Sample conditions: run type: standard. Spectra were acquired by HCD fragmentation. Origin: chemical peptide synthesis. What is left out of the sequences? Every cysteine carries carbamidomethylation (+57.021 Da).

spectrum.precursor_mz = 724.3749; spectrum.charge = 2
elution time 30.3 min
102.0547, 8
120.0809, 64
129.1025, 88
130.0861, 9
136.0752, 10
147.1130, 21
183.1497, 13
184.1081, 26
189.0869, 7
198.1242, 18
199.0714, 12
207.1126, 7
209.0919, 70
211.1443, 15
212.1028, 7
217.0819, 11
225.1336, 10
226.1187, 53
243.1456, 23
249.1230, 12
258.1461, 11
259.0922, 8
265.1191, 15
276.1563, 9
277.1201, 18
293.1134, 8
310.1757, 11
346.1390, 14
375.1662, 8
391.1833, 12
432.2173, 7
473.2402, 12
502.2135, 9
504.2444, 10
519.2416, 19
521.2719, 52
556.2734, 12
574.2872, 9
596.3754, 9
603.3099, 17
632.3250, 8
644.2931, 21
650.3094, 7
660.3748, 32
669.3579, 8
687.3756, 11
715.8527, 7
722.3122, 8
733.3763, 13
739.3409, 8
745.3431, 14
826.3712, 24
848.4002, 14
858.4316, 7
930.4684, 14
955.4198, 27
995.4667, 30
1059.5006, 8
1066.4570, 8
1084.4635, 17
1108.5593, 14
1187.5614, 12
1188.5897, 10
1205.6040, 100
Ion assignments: 147.11 is y1 +K, 276.16 is y2 +E, 391.18 is y3 +D, 519.24 is y4 +Q, 632.33 is y5 +I, 733.38 is y6 +T, 848.40 is y7 +D, 995.47 is y8 +F, 1108.56 is y9 +L, 1205.60 is y10 +P, 603.31 is y10 2+, 243.15 is b2 +NK, 129.10 is y1-H2O, 130.09 is y1-NH3, 258.15 is y2-H2O, 502.21 is y4-NH3, 1188.59 is y10-NH3, 225.13 is b2-H2O, 226.12 is b2-NH3, 473.24 is int. PLFD, 574.29 is int. PLFDT, 687.38 is int. PLFDTI, 102.05 is imm. E, 120.08 is imm. F
Likeliest peptide: NKPLFDTIQDEK [almost certain]
Mods: none
Elemental formula: C64H102N16O22
Calculated mass: 1446.7355 Da
Explained intensity: 49%
Order taken from the database: N1-K2